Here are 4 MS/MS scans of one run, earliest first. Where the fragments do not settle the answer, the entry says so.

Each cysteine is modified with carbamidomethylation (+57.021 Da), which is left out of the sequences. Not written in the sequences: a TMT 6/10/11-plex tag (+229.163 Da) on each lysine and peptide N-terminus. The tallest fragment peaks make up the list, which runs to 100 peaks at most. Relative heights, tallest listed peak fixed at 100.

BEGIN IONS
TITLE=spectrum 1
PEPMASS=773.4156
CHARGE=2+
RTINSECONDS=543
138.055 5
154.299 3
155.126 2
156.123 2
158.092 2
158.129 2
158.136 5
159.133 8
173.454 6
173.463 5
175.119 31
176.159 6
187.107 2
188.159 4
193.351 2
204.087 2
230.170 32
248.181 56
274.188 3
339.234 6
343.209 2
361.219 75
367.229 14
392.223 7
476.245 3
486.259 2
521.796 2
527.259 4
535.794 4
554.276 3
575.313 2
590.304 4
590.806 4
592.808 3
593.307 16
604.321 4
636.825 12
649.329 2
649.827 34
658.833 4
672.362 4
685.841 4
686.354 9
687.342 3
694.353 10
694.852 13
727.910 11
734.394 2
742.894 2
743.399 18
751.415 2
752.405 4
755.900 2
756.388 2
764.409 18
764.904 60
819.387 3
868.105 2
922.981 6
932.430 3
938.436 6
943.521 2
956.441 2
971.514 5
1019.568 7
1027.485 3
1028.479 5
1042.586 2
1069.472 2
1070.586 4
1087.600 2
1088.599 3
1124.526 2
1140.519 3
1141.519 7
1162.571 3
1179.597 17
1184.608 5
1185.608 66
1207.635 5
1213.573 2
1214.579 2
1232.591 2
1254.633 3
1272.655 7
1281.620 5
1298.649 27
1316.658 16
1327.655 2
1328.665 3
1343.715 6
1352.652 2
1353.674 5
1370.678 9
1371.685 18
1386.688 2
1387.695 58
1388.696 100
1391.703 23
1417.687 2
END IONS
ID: no reliable match

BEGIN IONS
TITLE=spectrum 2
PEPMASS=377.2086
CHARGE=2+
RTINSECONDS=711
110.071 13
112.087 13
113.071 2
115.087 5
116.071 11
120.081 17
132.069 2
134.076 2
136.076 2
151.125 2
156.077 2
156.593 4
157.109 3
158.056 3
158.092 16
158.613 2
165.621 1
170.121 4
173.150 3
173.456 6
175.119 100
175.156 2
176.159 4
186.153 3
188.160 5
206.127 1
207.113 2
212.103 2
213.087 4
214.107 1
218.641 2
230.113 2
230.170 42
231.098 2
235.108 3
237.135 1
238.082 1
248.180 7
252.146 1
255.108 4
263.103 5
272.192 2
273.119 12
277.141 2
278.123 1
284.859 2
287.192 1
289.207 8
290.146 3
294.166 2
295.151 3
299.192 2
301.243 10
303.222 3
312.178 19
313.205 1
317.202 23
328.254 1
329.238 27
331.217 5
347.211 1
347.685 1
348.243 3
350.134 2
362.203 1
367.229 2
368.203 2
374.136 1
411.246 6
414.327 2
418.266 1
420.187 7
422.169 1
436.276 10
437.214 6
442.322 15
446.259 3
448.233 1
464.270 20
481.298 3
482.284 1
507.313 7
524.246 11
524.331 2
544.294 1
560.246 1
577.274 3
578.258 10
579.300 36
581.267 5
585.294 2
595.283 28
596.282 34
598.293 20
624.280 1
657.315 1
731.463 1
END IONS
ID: unidentified

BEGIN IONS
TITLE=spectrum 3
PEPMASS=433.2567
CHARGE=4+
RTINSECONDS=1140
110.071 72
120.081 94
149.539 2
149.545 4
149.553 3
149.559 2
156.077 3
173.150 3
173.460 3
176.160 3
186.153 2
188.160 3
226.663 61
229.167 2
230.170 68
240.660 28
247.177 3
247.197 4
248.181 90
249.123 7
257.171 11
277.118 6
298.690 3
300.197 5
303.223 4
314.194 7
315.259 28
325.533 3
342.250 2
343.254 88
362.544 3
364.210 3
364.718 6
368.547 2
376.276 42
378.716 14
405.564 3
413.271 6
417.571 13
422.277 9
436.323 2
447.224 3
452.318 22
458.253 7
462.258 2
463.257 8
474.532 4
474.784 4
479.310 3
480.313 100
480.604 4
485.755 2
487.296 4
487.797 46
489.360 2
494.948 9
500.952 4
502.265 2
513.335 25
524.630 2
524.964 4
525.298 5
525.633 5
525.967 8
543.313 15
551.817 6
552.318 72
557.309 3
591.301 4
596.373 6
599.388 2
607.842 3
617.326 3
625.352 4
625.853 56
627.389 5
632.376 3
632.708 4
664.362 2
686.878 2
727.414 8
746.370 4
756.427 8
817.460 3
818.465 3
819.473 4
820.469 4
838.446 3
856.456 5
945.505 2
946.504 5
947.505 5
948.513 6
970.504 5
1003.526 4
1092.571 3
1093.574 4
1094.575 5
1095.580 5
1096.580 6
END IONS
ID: unknown

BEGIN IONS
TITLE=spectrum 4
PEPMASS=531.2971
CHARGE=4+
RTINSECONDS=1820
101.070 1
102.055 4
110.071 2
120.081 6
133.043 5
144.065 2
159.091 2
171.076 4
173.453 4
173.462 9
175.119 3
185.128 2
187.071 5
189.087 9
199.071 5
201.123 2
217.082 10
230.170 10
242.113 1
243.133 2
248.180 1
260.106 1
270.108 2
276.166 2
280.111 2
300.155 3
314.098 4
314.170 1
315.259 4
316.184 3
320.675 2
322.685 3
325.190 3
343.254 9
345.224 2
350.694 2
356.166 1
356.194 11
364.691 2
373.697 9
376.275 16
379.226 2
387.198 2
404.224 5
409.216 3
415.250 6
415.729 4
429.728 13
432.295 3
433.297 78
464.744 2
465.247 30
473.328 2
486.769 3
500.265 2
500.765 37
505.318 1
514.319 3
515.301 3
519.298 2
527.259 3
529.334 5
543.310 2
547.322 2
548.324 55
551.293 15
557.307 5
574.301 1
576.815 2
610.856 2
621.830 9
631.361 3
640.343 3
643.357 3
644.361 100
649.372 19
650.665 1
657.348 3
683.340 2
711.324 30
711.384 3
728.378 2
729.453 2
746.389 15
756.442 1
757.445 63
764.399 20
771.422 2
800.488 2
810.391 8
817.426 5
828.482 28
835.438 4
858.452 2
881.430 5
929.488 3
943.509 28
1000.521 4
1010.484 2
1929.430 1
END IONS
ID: no reliable match
A peptide near this m/z would explain some peaks: IWDLADTDGK (3+, m/z 531.30): 376.28 (y1) | 433.30 (y2) | 529.33 (b2) | 548.32 (y3) | 644.36 (b3) | 649.37 (y4) | 757.45 (b4) | 764.40 (y5) | 828.48 (b5) | 835.44 (y6) | 943.51 (b6)

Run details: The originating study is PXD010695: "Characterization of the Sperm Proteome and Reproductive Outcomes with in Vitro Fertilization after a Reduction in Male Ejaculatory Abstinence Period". The biological source of the sample is Homo sapiens. Sample conditions: material: sperm from semen; clinical group: normal. Proteins were digested with trypsin. The instrument was Orbitrap Fusion, and the fragmentation method was HCD.